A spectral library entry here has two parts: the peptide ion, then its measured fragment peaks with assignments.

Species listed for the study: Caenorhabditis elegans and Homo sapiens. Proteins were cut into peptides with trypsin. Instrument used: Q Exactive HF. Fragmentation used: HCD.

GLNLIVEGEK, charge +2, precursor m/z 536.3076
  84.045=8 [imm E-H2O]
  84.081=13 [imm K-NH3]
  86.097=100 [imm L/I]
  87.056=10 [imm N]
  101.071=5
  102.055=9 [imm E]
  110.072=22
  120.081=37
  129.102=25 [y1-H2O]
  130.087=12 [y1-NH3]
  136.076=18
  143.118=35 [a2]
  147.113=21 [y1]
  157.134=26
  159.092=8
  169.134=8
  171.113=15 [b2]
  175.119=15
  185.129=9
  185.165=8 [internal IV-CO]
  197.129=6
  199.180=10 [internal LI-CO]
  200.139=11 [internal LN-CO]
  201.123=13
  213.160=5 [internal IV]
  215.139=6
  227.176=5 [internal LI]
  228.135=8 [internal LN]
  235.108=5
  237.122=5
  285.156=12 [b3]
  299.062=6
  333.177=10 [y3]
  458.310=7
  462.221=9 [y4]
  519.204=6
  561.288=15 [y5]
  674.373=13 [y6]
  702.381=6
  886.398=7
How sure: firm

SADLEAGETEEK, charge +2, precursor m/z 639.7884
  101.071=55
  102.056=14 [imm E]
  110.072=26
  120.081=8
  129.103=64 [y1-H2O]
  130.087=21 [y1-NH3]
  131.082=55 [a2]
  136.076=24
  147.113=40 [y1]
  148.061=10
  156.077=9
  159.077=57 [b2]
  175.119=22
  187.071=12 [internal AD]
  201.123=35 [internal DL-CO]
  202.082=24
  215.139=11 [internal LE-CO]
  216.099=12
  223.107=11
  229.118=18 [internal DL]
  242.149=8
  243.134=11 [internal LE]
  258.145=21 [y2-H2O]
  274.103=100 [b3]
  276.156=22 [y2]
  314.171=8 [internal LEA]
  316.125=13
  358.161=8 [internal DLE]
  361.151=20
  371.192=8 [internal LEAG]
  379.161=11
  387.190=17 [b4]
  405.196=8 [y3]
  506.246=21 [y4]
  692.310=28 [y6]
  763.348=47 [y7]
  874.377=11 [b9]
  892.389=33 [y8]
  1005.480=11 [y9]
  1120.497=12 [y10]
How sure: firm